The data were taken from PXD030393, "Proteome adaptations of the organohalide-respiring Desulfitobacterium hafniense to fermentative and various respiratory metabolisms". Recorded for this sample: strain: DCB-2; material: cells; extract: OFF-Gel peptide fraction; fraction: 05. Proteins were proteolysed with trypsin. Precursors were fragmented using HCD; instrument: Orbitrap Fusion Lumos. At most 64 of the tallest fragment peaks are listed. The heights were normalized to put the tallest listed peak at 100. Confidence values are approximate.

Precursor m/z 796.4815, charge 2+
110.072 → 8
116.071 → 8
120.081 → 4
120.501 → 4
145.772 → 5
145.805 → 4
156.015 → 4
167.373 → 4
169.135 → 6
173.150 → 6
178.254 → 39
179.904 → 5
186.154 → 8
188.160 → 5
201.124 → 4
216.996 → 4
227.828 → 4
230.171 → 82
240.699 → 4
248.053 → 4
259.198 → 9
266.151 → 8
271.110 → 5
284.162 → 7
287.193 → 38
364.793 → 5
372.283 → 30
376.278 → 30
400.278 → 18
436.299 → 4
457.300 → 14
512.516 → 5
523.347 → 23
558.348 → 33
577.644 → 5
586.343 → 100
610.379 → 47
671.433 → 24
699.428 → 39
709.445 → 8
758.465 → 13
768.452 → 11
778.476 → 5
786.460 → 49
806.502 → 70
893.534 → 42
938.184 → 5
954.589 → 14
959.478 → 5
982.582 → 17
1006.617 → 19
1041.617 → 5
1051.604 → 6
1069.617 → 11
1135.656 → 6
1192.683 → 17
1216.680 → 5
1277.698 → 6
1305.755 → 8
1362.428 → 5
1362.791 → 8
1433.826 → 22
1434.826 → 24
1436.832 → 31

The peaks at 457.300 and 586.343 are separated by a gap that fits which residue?
A gap of 129.043 fits glutamate (E), residue mass 129.043.

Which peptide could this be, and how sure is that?
[TMT6plex]-GIGEISPVSFK[TMT6plex]
How sure: 99%
Competing matches: none

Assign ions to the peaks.
586.343 b4, 230.171 intact tag, 806.502 y5, 786.460 b6, 610.379 y3, 893.534 y6, 699.428 b5, 287.193 b1, 558.348 a4, 376.278 y1, 372.283 a2, 671.433 a5, 523.347 y2, 1006.617 y7, 400.278 b2, 982.582 b8, 1192.683 y9, 457.300 b3, 954.589 a8, 758.465 a6, 768.452 b6-H2O, 1069.617 b9, 259.198 a1, 709.445 y4, 266.151 internal SPV-H2O, 284.162 internal SPV, 1051.604 b9-H2O, 1135.656 y8, 1041.617 a9, 1216.680 b10, 201.124 internal IS, 120.081 imm F

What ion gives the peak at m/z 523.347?
You are looking at y2 at m/z 523.347, which corresponds to the last 2 residues (FK), charge 1+.

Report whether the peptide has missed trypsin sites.
Zero.

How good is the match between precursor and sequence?
Calc. m/z 796.4766, error +6.1 ppm.